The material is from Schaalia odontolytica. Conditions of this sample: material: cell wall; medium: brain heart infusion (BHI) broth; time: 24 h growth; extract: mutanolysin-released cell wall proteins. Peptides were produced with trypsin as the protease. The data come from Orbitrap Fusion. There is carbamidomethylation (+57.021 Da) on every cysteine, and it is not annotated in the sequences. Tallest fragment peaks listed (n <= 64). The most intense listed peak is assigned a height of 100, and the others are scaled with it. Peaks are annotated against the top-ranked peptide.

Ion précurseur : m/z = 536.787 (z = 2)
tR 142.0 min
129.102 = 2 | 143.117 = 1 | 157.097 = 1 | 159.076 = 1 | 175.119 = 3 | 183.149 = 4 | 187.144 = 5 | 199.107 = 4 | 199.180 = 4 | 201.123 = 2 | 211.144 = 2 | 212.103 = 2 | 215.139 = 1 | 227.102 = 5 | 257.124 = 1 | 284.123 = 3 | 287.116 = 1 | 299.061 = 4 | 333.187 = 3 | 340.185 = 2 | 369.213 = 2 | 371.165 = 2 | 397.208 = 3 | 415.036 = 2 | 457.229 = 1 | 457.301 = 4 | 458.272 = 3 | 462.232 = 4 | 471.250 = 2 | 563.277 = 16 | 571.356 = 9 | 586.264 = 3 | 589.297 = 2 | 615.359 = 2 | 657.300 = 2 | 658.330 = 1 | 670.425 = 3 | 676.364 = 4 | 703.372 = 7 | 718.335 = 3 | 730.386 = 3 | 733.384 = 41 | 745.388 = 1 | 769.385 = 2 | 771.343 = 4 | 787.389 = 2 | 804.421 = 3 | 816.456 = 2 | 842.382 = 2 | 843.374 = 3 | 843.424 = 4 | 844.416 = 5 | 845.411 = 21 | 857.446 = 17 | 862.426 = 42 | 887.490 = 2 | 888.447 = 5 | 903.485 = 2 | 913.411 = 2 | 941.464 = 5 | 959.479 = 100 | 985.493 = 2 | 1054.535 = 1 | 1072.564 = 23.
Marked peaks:
  159.08 internal AS
  175.12 y1
  183.15 a2
  187.14 internal LT-CO
  199.11 internal PE-CO
  211.14 b2
  215.14 internal LT
  227.10 internal PE
  284.12 internal PEG
  333.19 y3
  340.19 b3
  369.21 a4
  397.21 b4
  462.23 y4
  563.28 y5
  676.36 y6
  733.38 y7
  844.42 y8-H2O
  862.43 y8
  941.46 y9-H2O
  959.48 y9
  1072.56 precursor
ID: LPEGLTEASR 0.99
Mods: none
Explained intensity: 66%
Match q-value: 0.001
Protein match: Phosphoribosylaminoimidazole-succinocarboxamide synthase (purC, A0A0V8RYE4)
Position in protein: 166-175
Precursor neutral mass: 1071.559 Da